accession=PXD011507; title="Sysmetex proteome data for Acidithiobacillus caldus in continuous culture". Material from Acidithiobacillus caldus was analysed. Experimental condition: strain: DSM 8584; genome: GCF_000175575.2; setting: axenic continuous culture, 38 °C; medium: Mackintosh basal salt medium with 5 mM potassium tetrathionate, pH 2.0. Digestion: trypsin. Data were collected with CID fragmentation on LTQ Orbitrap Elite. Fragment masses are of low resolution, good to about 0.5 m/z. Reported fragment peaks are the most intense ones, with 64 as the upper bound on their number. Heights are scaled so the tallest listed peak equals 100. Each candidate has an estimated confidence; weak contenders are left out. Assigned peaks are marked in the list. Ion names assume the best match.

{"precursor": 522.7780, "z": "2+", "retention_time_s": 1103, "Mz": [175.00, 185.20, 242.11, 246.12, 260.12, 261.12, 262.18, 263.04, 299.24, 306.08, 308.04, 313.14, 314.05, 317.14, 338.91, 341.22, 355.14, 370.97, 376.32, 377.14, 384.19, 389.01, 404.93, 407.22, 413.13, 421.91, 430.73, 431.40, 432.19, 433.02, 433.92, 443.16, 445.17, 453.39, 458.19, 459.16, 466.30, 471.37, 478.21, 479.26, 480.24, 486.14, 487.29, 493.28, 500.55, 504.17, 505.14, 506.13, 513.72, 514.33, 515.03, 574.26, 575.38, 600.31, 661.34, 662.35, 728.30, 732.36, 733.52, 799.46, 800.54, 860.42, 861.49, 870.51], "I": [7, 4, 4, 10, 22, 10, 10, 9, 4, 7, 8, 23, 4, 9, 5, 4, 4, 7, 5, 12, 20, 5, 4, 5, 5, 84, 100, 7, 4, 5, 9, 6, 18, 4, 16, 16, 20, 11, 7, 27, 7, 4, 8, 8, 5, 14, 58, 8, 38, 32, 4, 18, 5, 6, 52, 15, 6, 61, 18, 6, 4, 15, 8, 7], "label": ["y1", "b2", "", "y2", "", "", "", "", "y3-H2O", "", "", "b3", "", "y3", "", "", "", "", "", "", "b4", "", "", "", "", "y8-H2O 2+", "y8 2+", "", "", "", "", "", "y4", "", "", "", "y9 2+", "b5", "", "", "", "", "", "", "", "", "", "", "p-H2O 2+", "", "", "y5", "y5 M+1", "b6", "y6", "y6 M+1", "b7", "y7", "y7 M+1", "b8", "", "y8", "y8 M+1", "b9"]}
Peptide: LAQASEQAAR, firm
Monoisotopic mass: 1043.5360 Da | Matched intensity: 60% | Bond coverage: 9 of 9 | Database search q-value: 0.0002 | Protein: Cell division protein ZapA (BAE27_03565, A0A1E7YPM3) | Protein positions: 47-56 | Measured neutral mass: 1043.541 Da | Order not fixed by the main ion series: none